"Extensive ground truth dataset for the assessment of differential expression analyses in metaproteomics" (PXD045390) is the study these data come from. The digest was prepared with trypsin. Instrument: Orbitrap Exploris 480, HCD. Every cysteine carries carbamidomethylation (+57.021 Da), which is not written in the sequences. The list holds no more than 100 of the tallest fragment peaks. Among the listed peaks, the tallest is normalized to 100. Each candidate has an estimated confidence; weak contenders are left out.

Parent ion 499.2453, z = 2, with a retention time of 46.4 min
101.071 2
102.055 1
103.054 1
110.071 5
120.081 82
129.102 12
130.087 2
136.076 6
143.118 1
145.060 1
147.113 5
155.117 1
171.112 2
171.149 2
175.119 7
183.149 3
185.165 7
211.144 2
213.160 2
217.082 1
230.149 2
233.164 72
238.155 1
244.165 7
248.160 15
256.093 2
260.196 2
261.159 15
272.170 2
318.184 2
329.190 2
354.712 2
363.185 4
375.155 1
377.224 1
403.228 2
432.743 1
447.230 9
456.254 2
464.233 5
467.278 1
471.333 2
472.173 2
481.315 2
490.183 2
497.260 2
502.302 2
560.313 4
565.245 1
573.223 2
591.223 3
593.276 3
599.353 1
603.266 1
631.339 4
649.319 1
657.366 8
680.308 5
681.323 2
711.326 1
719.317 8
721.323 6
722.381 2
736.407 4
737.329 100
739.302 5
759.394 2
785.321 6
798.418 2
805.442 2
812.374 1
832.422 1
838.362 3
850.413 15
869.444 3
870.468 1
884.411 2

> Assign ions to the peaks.
102.055 imm E
120.081 imm F
129.102 y1-18
130.087 y1-17
143.118 int(LG-28)
145.060 int(GS)
147.113 y1
171.112 int(LG)
217.082 int(SE)
230.149 y2-18
233.164 a2
248.160 y2
261.159 b2
318.184 b3
363.185 y3
464.233 y4
593.276 y5
680.308 y6
719.317 y7-18
737.329 y7
850.413 y8

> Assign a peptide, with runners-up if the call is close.
FLGSETDTK (prob. 0.99)
Apparently also in the isolation window: VDGHTDNVPLGGTGR, charge 3, m/z 498.91; its peaks: y1 175.119, y5 447.230, y6 560.313, y7 657.366, b7 739.302, b8 838.362